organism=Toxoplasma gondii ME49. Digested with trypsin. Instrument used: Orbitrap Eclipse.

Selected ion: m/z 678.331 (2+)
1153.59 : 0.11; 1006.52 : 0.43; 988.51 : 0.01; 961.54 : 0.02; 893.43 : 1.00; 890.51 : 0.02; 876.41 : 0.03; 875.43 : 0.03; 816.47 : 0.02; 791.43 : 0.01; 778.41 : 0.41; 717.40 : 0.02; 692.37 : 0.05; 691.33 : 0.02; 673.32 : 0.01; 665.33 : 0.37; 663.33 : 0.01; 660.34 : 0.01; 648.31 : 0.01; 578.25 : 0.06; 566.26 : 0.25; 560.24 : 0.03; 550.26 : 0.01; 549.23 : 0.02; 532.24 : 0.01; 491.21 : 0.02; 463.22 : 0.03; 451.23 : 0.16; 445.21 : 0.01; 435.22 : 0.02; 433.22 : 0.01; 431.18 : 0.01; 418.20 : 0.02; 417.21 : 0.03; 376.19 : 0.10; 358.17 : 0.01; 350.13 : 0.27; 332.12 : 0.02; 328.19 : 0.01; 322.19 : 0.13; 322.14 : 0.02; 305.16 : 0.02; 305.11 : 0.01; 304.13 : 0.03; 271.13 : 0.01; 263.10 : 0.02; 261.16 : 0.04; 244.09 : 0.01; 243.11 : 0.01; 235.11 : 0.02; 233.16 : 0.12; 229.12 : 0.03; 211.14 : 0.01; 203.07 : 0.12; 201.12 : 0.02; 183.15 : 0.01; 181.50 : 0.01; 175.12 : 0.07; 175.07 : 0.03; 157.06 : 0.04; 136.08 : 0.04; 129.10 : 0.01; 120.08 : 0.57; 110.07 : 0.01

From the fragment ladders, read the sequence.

The precursor ion (m/z 678.331, charge 2+) has a neutral mass of 1354.647 Da.

The y series goes from the C-terminus, and its starting value is water plus a proton (19.018):
y1 175.12: +156.10 = R
y2 322.19: +147.07 = F
y3 451.23: +129.04 = E
y4 566.26: +115.03 = D
y5 665.33: +99.07 = V
y6 778.41: +113.08 = L/I
y7 893.43: +115.02 = D
y8 1006.52: +113.09 = L/I
y9 1153.59: +147.07 = F
Interval from the last y ion to the full peptide (MH+): 202.06 = possibly A + M, or D + S

b series from the N-terminal end, starting value H+ (1.007):
b2 203.07: +202.06 = possibly A + M, or D + S
b3 350.13: +147.06 = F
b4 463.22: +113.09 = L/I
b5 578.25: +115.03 = D
b6 691.33: +113.08 = L/I

The steps fix [gap 202.06]FLDLVDEFR, where a mass stands for residues that they leave open. Mass does not tell L from I, so L stands for either.

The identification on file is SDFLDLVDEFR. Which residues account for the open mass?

202.06: SD, 202.059 by calculation
Calculated mass 1354.640 Da; observed 1354.647 Da.

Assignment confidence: very strong
Marked peaks: 120.08 imm. F, 175.07 a2, 175.12 y1, 201.12 internal LD-CO, 203.07 b2, 229.12 internal LD, 233.16 internal FL-CO, 235.11 internal DF-CO, 261.16 internal FL, 263.10 internal DF, 305.16 y2-NH3, 322.14 a3, 322.19 y2, 328.19 internal DLV, 332.12 b3-H2O, 350.13 b3, 376.19 internal DFL, 433.22 y3-H2O, 435.22 a4, 445.21 b4-H2O, 451.23 y3, 463.22 b4, 491.21 internal DFLD, 549.23 y4-NH3, 560.24 b5-H2O, 566.26 y4, 578.25 b5, 663.33 a6, 665.33 y5, 673.32 b6-H2O, 691.33 b6, 778.41 y6, 875.43 y7-H2O, 876.41 y7-NH3, 893.43 y7, 988.51 y8-H2O, 1006.52 y8, 1153.59 y9